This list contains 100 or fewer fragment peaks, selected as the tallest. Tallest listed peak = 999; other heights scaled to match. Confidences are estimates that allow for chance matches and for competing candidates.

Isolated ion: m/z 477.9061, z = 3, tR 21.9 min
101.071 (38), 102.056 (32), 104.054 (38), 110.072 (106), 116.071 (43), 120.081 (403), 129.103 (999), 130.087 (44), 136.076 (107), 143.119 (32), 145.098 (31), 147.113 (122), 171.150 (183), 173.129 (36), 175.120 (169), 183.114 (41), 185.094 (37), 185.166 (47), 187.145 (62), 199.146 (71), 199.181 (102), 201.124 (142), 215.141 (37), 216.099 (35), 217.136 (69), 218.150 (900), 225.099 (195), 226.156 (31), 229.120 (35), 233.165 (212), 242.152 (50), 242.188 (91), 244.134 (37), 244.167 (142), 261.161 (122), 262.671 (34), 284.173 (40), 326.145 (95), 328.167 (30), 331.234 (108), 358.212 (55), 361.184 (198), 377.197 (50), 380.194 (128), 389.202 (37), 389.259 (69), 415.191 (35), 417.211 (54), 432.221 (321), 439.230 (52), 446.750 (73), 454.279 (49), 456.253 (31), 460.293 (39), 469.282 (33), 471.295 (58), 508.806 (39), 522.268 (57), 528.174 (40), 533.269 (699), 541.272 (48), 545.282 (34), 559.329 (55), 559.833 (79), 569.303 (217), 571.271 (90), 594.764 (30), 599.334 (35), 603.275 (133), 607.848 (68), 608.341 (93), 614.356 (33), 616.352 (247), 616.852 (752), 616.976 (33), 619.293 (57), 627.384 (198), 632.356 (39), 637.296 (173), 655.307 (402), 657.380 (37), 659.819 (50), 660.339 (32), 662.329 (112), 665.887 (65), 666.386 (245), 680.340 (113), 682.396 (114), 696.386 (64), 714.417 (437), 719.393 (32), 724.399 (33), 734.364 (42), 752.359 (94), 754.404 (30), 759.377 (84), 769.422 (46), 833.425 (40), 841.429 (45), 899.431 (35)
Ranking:
#1 SHTLTDPFTAGER | fairly confident, 90%
Monoisotopic mass: 1430.6790 Da
Intensity explained: 32%
Backbone bonds with an ion: 9 of 12
Source protein: Nicotinamide-nucleotide adenylyltransferase (MMP1578, Q6LWX6)
Residues whose order the peaks leave open: S1-H2, T5-D6, G11-E12
Fragment annotation: 102.056: imm(E), 110.072: imm(H), 120.081: imm(F), 175.120: y1+, 225.099: b2+, 326.145: b3+, 361.184: y3+, 380.194: y7-H2O++, 389.202: y7++, 415.191: y4-NH3+, 417.211: internal PFTA, 432.221: y4+, 439.230: b4+, 522.268: b5-H2O+, 533.269: y5+, 603.275: internal PFTAGE, 637.296: b6-H2O+, 655.307: b6+, 662.329: y6-H2O+, 680.340: y6+, 752.359: b7+, 759.377: y7-H2O+, 899.431: b8+
Probable second peptide in the scan: AGLSGVLNPK (2+), giving 147.113: y1+, 242.152: b3+, 244.167: y2+, 358.212: y3+, 471.295: y4+, 627.384: y6+, 714.417: y7+

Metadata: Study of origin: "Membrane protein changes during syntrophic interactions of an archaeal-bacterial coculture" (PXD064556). Species in the dataset: Nitratidesulfovibrio vulgaris str. Hildenborough and Methanococcus maripaludis S2. Recorded for this sample: treatment: monoculture; material: whole cells; medium: CCMA medium, anaerobic, 37 °C; time: stationary phase. Protease used: trypsin. These are HCD spectra acquired on Orbitrap Exploris 480.